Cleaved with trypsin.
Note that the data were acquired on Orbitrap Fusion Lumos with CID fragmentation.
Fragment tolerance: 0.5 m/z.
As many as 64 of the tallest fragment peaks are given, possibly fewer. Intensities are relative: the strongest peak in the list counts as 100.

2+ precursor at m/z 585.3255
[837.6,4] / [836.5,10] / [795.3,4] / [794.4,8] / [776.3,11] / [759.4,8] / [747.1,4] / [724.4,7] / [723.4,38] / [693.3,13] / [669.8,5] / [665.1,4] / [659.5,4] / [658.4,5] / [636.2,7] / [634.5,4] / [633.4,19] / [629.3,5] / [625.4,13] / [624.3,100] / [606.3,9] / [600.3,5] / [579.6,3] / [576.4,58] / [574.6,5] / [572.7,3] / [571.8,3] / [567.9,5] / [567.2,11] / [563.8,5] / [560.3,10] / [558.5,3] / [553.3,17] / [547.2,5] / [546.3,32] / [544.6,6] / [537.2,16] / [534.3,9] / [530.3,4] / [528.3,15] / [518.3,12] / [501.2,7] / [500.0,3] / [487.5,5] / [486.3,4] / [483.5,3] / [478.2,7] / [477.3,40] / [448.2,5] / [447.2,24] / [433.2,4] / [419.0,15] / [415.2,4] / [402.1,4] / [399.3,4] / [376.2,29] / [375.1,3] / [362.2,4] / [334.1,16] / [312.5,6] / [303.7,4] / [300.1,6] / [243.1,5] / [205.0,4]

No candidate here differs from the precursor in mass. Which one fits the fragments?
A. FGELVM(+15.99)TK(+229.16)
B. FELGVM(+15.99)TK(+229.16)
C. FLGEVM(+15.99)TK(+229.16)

FGELVM(+15.99)TK(+229.16) (A). Tally of matched b and y ions: 14 for A, 9 for B and 9 for C.

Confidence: near certain
Interpreted peaks:
y1 376.2
y2 477.3
y3 624.3
y4 723.4
y5 836.5
y5²⁺ 419.0
b2 205.0
b3 334.1
b4 447.2
b5 546.3
b6 693.3
b7 794.4
y3-H2O 606.3
b5-H2O 528.3
b7-H2O 776.3
a5 518.3
parent-H2O²⁺ 576.4
b4+i 448.2
y2+i 478.2
b5+i 547.2
y3+i 625.4
y4+i 724.4
b7+i 795.3
y5+i 837.6